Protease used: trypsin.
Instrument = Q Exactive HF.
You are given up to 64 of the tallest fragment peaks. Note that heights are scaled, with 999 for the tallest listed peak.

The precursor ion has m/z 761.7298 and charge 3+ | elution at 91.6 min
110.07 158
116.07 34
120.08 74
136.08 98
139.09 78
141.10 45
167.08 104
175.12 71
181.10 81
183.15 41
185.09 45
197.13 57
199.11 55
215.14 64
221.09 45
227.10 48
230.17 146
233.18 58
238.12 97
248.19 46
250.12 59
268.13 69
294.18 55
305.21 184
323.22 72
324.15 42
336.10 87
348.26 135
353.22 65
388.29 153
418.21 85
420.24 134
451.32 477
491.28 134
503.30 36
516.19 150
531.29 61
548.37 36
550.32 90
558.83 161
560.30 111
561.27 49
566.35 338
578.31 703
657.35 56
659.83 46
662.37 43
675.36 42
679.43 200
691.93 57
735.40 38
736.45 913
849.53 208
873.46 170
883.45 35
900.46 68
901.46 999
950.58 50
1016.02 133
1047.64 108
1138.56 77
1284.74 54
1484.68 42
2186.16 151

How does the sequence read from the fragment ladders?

From precursor m/z 761.7298 and charge 3+, the neutral mass comes to 2282.168 Da.

The y ladder begins at 19.018 (water plus a proton) and is read from the C-terminus:
y1 451.32: +432.30 = K(+304.21)
y2 566.35: +115.03 = D
y3 679.43: +113.08 = L/I
y4 736.45: +57.02 = G
y5 849.53: +113.08 = L/I
y6 950.58: +101.05 = T
y7 1047.64: +97.06 = P
How far from the last y ion to MH+? 1235.53 = a gap (residues unknown)

Stepping through the b ions from the N-terminus, beginning from a proton (1.007):
b1 420.24: +419.23 = D with the terminal +304.21
b2 491.28: +71.04 = A
b3 578.31: +87.03 = S
b4 675.36: +97.05 = P
b6 901.46: +226.10 = a gap that fits E + P (order open)

The complement of y 1047.64 lies 335.08 from b 901.46: a gap (residues unknown)

Result: (+304.21)-DASP{226.10}{335.08}PTLGLDK(+304.21), incomplete where a mass is shown. Leu and Ile weigh the same, so both are written L.

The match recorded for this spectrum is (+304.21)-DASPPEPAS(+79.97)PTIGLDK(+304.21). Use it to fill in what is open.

PE weighs 226.095, for the gap of 226.10.
PAS(+79.97) weighs 335.088, for the gap of 335.08.
Total: 2282.169 Da calculated, 2282.168 Da from the precursor.

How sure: near certain, 99%
Matched peaks: 167.08 [SP-H2O internal] | 181.10 [PT-H2O internal] | 185.09 [SP internal] | 197.13 [TI-H2O internal] | 199.11 [PT internal] | 215.14 [TI internal] | 227.10 [PE internal] | 305.21 [tag ion] | 324.15 [PPE internal] | 336.10 [PAS(+79.97) internal] | 420.24 [b1] | 451.32 [y1] | 491.28 [b2] | 550.32 [a3] | 558.83 [y8-H3PO4²⁺] | 560.30 [b3-H2O] | 566.35 [y2] | 578.31 [b3] | 657.35 [b4-H2O] | 675.36 [b4] | 679.43 [y3] | 736.45 [y4] | 849.53 [y5] | 873.46 [a6] | 883.45 [b6-H2O] | 901.46 [b6] | 950.58 [y6] | 1047.64 [y7] | 1138.56 [b9-H3PO4] | 1284.74 [y10-H3PO4]